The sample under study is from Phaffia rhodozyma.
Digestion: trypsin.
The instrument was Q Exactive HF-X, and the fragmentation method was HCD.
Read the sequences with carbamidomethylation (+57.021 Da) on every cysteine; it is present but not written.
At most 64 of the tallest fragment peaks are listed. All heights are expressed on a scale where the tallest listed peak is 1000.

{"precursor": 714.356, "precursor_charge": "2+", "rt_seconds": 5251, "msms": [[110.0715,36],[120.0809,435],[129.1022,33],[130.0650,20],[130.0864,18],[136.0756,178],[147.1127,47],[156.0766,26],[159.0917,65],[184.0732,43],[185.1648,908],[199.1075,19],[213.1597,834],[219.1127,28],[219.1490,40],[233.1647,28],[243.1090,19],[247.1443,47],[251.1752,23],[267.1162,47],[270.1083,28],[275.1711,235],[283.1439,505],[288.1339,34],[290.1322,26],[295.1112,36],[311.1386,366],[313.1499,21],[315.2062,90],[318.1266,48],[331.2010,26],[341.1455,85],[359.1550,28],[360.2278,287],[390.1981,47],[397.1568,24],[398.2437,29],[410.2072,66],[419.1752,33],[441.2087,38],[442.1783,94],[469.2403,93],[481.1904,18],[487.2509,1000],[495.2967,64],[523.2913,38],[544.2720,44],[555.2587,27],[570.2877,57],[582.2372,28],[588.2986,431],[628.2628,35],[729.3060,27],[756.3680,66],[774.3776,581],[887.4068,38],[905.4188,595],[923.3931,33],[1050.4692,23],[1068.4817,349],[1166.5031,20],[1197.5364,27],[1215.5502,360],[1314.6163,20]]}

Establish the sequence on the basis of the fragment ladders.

The neutral mass of the precursor (m/z 714.356, 2+) is 1426.697 Da.

From the C-terminus, the y series, with water plus one proton (19.018) as its origin:
y1 147.1127: +128.0949 = K
y ion 275.1711: +128.0584 = a gap that may be Q, or A + G (this step gives no order)
y ion 390.1981: +115.0270 = D
y ion 487.2509: +97.0528 = P
y ion 588.2986: +101.0477 = T
y ion 774.3776: +186.0790 = W
y ion 905.4188: +131.0412 = M
y ion 1068.4817: +163.0629 = Y
y ion 1215.5502: +147.0685 = F
y ion 1314.6163: +99.0661 = V
From: last y ion; to: whole peptide (MH+); difference: 113.09 = L/I

b ladder (N-terminus first), start = proton (1.007):
b2 213.1597: +212.1524 = a gap that may be L/I + V (this step gives no order)
b3 360.2278: +147.0681 = F
b4 523.2913: +163.0635 = Y

From these steps alone: LVFYMWTPD[128.0584 Da]K. L is written for L/I.

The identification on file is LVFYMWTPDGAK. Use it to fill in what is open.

GA weighs 128.059, for the gap of 128.0584.
The whole peptide comes to 1426.696 Da, against 1426.697 measured.

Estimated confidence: 0.99
Peak identities: 120.0809 [imm F], 129.1022 [y1-H2O], 130.0864 [y1-NH3], 136.0756 [imm Y], 147.1127 [y1], 159.0917 [imm W], 185.1648 [a2], 199.1075 [internal-TP], 213.1597 [b2], 219.1490 [internal-VF-CO], 247.1443 [internal-VF], 267.1162 [internal-YM-CO], 270.1083 [internal-PDG], 275.1711 [y3], 283.1439 [internal-FY-CO], 288.1339 [internal-WT], 290.1322 [internal-MW-CO], 295.1112 [internal-YM], 311.1386 [internal-FY], 318.1266 [internal-MW], 341.1455 [internal-PDGA], 360.2278 [b3], 390.1981 [y4], 410.2072 [internal-VFY], 419.1752 [internal-MWT], 442.1783 [internal-FYM], 469.2403 [y5-H2O], 481.1904 [internal-YMW], 487.2509 [y5], 495.2967 [a4], 523.2913 [b4], 570.2877 [y6-H2O], 582.2372 [internal-YMWT], 588.2986 [y6], 628.2628 [internal-FYMW], 756.3680 [y7-H2O], 774.3776 [y7], 887.4068 [y8-H2O], 905.4188 [y8], 1050.4692 [y9-H2O], 1068.4817 [y9], 1197.5364 [y10-H2O], 1215.5502 [y10], 1314.6163 [y11]